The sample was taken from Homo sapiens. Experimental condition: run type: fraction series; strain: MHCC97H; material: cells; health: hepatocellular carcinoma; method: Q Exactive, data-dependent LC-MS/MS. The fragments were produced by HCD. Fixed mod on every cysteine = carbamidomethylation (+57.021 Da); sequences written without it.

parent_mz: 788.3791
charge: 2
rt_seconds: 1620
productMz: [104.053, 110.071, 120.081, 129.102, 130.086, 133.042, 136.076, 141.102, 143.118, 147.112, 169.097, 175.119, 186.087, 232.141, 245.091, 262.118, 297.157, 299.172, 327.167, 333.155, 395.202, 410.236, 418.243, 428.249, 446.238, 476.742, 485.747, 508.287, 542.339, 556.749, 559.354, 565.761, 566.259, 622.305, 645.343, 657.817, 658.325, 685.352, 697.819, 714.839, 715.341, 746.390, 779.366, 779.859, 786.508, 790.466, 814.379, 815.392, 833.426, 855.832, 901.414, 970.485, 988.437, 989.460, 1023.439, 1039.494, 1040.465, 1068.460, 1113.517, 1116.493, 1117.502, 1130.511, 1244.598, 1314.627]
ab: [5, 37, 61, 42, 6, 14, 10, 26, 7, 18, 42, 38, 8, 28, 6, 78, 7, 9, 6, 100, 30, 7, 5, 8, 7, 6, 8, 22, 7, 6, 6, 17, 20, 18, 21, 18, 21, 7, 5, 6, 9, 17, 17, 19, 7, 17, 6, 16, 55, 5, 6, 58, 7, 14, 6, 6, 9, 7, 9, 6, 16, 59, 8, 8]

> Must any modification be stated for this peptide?
None.

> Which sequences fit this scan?
FNALCHSTHLYGR, near certain, 99%

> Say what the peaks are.
333.155	b3
262.118	b2
120.081	F immonium
1130.511	y9
970.485	y8
833.426	y7
175.119	y1
110.071	H immonium
395.202	y3
232.141	y2
508.287	y4
645.343	y5
566.259	y9++ isotope
779.859	p-NH3++
657.817	y11++
622.305	y10++
779.366	p-H2O++
746.390	y6
565.761	y9++
133.042	C(cam) immonium
136.076	Y immonium
715.341	y12++ isotope
1040.465	a9
299.172	internal-NAL
485.747	y8++
186.087	internal-NA
1314.627	y11
1068.460	b9
446.238	b4
714.839	y12++
245.091	b2-NH3
556.749	y9-H2O++
476.742	y8-H2O++
418.243	a4

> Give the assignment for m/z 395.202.
The peak at m/z 395.202 is the ion y3, which here means the last 3 residues (YGR), charge 1+.

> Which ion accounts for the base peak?
The peak at m/z 333.155 comes from b3, that is, the first 3 residues (FNA), charge 1+.

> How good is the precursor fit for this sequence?
The error is +1.5 ppm relative to the theoretical m/z of 788.3779.